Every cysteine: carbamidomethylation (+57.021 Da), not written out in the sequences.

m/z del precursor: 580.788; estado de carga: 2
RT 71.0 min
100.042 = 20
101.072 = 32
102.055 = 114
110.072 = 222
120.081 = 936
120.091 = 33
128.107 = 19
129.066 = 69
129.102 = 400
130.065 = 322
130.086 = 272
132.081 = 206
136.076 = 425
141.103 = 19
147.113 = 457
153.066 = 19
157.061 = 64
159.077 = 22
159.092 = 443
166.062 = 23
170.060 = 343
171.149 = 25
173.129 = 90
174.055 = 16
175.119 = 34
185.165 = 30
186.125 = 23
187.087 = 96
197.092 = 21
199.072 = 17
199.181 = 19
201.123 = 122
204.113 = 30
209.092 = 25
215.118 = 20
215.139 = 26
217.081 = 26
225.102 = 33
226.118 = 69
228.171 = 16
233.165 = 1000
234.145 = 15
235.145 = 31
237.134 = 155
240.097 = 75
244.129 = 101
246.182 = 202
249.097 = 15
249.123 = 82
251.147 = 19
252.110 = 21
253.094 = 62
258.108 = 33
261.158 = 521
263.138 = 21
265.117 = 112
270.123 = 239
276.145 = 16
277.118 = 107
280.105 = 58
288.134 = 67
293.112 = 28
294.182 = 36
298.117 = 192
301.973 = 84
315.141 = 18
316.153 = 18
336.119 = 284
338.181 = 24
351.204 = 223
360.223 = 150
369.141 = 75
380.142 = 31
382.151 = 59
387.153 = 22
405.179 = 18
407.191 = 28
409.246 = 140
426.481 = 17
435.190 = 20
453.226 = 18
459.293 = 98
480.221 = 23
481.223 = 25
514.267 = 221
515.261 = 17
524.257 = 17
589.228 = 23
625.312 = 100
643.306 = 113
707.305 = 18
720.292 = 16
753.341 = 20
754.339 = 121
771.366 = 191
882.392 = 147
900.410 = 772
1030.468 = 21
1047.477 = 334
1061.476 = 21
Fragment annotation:
- y1 +K, 147.113
- y2 +F, 294.182
- y3 +G, 351.204
- y4 +Y, 514.267
- y5 +E, 643.306
- y6 +Q, 771.366
- y7 +E, 900.410
- y8 +F, 1047.477
- b2 +LF, 261.158
- y1-H2O, 129.102
- y1-NH3, 130.086
- y4-NH3(2+), 249.123
- y6-NH3, 754.339
- y7-H2O, 882.392
- a2, 233.165
- int EQ-H2O, 240.097
- int EQ, 258.108
- int EY-CO, 265.117
- int FE, 277.118
- int EY, 293.112
- int EQE-H2O, 369.141
- int EQE, 387.153
- int FEQ, 405.179
- imm Q, 101.072
- imm E, 102.055
- imm F, 120.081
- imm Y, 136.076
Sequence: LFEQEYGFK
P(correct): 99%
Chemical formula: C56H77N11O16
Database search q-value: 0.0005
Neutral mass: 1159.561 Da
Order taken from the database: none

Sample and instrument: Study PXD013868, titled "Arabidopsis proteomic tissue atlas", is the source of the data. Origin (species): Arabidopsis thaliana. Sample details: strain: Columbia-0; genotype: wild type. Enzyme: trypsin. MS2 spectra: HCD, acquired on Q Exactive HF.